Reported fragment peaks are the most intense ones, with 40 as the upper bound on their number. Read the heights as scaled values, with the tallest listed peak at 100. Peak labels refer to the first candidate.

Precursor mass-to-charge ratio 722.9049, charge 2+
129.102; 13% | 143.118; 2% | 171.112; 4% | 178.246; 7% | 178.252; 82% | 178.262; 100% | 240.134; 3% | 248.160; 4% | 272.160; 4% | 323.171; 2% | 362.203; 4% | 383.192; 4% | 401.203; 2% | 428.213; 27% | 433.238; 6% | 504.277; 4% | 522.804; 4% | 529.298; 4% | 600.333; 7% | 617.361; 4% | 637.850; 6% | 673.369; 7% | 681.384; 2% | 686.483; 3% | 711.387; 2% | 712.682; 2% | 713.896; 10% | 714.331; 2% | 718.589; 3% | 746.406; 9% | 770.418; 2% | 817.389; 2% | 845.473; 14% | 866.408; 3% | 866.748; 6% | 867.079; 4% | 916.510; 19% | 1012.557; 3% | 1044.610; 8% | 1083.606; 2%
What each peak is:
  248.160 y2
  362.203 y3
  433.238 y4
  504.277 y5
  617.361 y6
  746.406 y7
  845.473 y8
  916.510 y9
  1044.610 y10
  522.804 y10 2+
  637.850 y12 2+
  673.369 y13 2+
  171.112 b2
  272.160 b3
  401.203 b4
  529.298 b5
  600.333 b6
  1012.557 b10
  1083.606 b11
  129.102 y1-H2O
  383.192 b4-H2O
  143.118 a2
  713.896 parent-H2O 2+
Interpretation: VATEKAVELAANTK, 99%
PTMs: none
Calculated mass: 1443.7933 Da
Mass error: +1.3 ppm
Explained intensity: 36%
Backbone bonds with an ion: 12 of 13
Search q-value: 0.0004
Protein: Transketolase (TKT, P29401)
Taxon: Homo sapiens
Precursor neutral mass: 1443.795 Da
Stretches of unproven order: T13-K14

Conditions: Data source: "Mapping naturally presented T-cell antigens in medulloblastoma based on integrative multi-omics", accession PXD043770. Taxonomy: Homo sapiens. Recorded for this sample: material: brain tumor tissue; clinical group: medulloblastoma; extract: HLA class II immunoprecipitation (Tü39 and L243). The peptides were not produced by a protease digestion step. Data were collected with HCD fragmentation on Orbitrap Fusion Lumos.